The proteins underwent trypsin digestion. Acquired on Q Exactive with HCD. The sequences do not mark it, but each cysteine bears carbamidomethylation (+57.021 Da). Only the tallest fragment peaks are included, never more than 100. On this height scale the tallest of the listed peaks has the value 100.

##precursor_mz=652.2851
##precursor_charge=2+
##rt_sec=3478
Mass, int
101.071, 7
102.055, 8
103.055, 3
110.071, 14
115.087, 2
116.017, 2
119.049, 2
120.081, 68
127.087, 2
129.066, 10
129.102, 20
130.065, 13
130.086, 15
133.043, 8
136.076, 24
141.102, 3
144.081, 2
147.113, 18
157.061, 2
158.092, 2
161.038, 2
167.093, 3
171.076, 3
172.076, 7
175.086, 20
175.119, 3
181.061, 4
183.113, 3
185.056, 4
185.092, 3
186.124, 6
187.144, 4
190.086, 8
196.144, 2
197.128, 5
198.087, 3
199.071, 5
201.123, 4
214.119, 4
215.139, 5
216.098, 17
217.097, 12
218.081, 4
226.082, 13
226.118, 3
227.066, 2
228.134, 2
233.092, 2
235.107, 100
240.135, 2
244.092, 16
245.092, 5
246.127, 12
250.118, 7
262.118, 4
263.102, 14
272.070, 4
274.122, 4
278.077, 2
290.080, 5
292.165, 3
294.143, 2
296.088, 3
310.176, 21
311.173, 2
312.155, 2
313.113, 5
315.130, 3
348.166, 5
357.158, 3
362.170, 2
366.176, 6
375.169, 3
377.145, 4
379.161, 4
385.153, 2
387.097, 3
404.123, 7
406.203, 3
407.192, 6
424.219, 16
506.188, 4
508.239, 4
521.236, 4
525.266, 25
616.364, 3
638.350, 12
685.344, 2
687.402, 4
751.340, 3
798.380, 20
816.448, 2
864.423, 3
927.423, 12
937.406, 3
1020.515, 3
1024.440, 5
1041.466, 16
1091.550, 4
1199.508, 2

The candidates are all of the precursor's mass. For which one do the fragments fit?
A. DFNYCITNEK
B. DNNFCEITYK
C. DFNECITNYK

Candidate C.

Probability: 0.99
Peak assignments: 102.06: Imm-E, 120.08: Imm-F, 129.10: y1-H2O, 130.09: y1-NH3, 133.04: Imm-C(cam), 136.08: Imm-Y, 147.11: y1, 187.14: internal IT-CO, 197.13: internal IT-H2O, 198.09: internal TN-H2O, 215.14: internal IT, 216.10: internal TN, 226.08: internal NE-H2O, 235.11: a2, 244.09: internal NE, 245.09: b2-H2O, 246.13: internal CI-CO, 262.12: internal FN, 263.10: b2, 272.07: internal EC-H2O, 274.12: internal CI, 290.08: internal EC, 292.17: y2-H2O, 310.18: y2, 357.16: internal CIT-H2O, 375.17: internal CIT, 377.15: b3, 379.16: internal TNY, 404.12: internal NEC, 407.19: y3-NH3, 424.22: y3, 506.19: b4, 508.24: y4-NH3, 521.24: y8^2, 525.27: y4, 638.35: y5, 798.38: y6, 927.42: y7, 1024.44: y8-NH3, 1041.47: y8